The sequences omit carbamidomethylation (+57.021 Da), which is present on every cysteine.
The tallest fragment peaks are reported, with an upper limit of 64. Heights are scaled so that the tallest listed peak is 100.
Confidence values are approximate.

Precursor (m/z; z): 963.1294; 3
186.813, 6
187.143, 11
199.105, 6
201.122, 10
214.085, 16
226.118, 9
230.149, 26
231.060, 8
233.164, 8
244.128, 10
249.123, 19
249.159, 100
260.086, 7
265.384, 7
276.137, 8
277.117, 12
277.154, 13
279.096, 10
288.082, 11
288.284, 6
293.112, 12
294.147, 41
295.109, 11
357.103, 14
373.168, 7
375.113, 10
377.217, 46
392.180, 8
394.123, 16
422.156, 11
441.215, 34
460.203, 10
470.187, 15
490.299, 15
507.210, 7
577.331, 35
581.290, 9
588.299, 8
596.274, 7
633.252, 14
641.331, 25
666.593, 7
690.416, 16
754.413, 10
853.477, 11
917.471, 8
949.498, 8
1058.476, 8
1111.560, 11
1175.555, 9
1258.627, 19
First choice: IYDDGSLTDKDKTLFEEYISIFM(ox)K
Match probability: 90%
Calculated mass: 2886.3885 Da | Mass error: -7.7 ppm | Intensity explained: 72% | Backbone bonds with an ion: 9 of 23 | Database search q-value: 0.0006 | Organism: Flavobacterium johnsoniae | Precursor neutral mass: 2886.366 Da | Stretches of unproven order: I1-Y2, G5-F15, S20-I21, M23-K24
Fragment matches:
186.813, 6 [unassigned]
187.143, 11 [unassigned]
199.105, 6 [unassigned]
201.122, 10 [unassigned]
214.085, 16 [unassigned]
226.118, 9 [unassigned]
230.149, 26 [y2-64]
231.060, 8 [unassigned]
233.164, 8 [unassigned]
244.128, 10 [unassigned]
249.123, 19 [unassigned]
249.159, 100 [a2]
260.086, 7 [internal-DGS]
265.384, 7 [unassigned]
276.137, 8 [y2-18]
277.117, 12 [y2-17]
277.154, 13 [b2]
279.096, 10 [unassigned]
288.082, 11 [internal-DDG]
288.284, 6 [unassigned]
293.112, 12 [unassigned]
294.147, 41 [y2]
295.109, 11 [unassigned]
357.103, 14 [unassigned]
373.168, 7 [internal-DGSL]
375.113, 10 [internal-DDGS]
377.217, 46 [y3-64]
392.180, 8 [b3]
394.123, 16 [internal-YDD]
422.156, 11 [internal-EEY]
441.215, 34 [y3]
460.203, 10 [internal-TDKD]
470.187, 15 [unassigned]
490.299, 15 [y4-64]
507.210, 7 [b4]
577.331, 35 [y5-64]
581.290, 9 [unassigned]
588.299, 8 [unassigned]
596.274, 7 [unassigned]
633.252, 14 [b6-18]
641.331, 25 [y5]
666.593, 7 [unassigned]
690.416, 16 [y6-64]
754.413, 10 [y6]
853.477, 11 [y7-64]
917.471, 8 [y7]
949.498, 8 [unassigned]
1058.476, 8 [b18-18^2]
1111.560, 11 [y9-64]
1175.555, 9 [y9]
1258.627, 19 [y10-64]

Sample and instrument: Sample origin: Flavobacterium johnsoniae UW101. The sample: strain: UW101; material: soluble fraction; extract: SDS-PAGE gel bands, trypsin digest. Protease used: trypsin. Note that the instrument was Orbitrap Fusion Lumos.